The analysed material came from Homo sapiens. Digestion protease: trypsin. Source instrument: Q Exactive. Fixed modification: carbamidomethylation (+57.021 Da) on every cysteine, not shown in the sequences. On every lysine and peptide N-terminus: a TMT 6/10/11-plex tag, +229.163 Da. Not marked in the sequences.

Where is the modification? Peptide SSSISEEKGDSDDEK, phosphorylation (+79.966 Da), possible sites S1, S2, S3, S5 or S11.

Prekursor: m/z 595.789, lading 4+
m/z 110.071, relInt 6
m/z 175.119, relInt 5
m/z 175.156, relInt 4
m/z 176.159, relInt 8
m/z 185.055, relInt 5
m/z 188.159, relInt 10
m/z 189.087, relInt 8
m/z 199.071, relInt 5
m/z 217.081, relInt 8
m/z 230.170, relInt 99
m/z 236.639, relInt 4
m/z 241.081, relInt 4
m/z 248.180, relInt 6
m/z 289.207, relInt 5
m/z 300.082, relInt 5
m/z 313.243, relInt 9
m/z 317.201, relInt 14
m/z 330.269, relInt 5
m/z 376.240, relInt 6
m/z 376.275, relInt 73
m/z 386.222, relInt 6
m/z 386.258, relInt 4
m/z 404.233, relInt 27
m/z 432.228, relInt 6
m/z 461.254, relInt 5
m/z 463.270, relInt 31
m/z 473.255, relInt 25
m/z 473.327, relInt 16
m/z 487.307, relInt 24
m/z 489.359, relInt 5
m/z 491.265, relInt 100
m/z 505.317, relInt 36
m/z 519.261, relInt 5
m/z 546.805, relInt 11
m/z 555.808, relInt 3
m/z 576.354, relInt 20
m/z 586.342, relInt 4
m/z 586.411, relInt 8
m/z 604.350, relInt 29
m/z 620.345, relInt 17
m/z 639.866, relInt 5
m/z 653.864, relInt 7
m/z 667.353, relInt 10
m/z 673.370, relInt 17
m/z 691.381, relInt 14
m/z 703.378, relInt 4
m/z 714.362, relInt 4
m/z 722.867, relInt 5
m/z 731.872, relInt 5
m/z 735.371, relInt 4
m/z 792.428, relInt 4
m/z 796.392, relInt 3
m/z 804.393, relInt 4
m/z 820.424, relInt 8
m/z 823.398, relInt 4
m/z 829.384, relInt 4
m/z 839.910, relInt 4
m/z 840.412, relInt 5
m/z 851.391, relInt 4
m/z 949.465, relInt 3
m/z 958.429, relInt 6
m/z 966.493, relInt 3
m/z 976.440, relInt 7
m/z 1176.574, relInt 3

On the basis of b8²⁺ at 653.864, b5 at 691.381 and b6 at 820.424, the site that fits is S11, not S5. Supporting ion data: b3 at 491.265, b4 at 604.350 and b5 at 691.381. Fit: S11, not S3. Putting the modification on S11 matches b2 at 404.233, b3 at 491.265 and b4 at 604.350; putting it on S2 does not. The modification is on S11: SSSISEEKGDS[Phospho]DDEK.

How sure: 99%
Assignments:
189.087  int. SE-CO
199.071  int. SE-H2O
217.081  int. SE
230.170  whole tag
289.207  a1
317.201  b1
376.240  a2
376.275  y1
386.222  b2-H2O
404.233  b2
463.270  a3
473.255  b3-H2O
487.307  y2-H2O
491.265  b3
505.317  y2
576.354  a4
586.342  b4-H2O
604.350  b4
620.345  y3
653.864  b8²⁺
667.353  y8-H3PO4²⁺
673.370  b5-H2O
691.381  b5
703.378  int. SEEK
731.872  y9-H3PO4²⁺
735.371  y4
792.428  a6
796.392  y10-H3PO4²⁺
804.393  y5-H3PO4
820.424  b6
839.910  y11-H3PO4²⁺
840.412  y11-H3PO4²⁺+i
949.465  b7
976.440  y7-H3PO4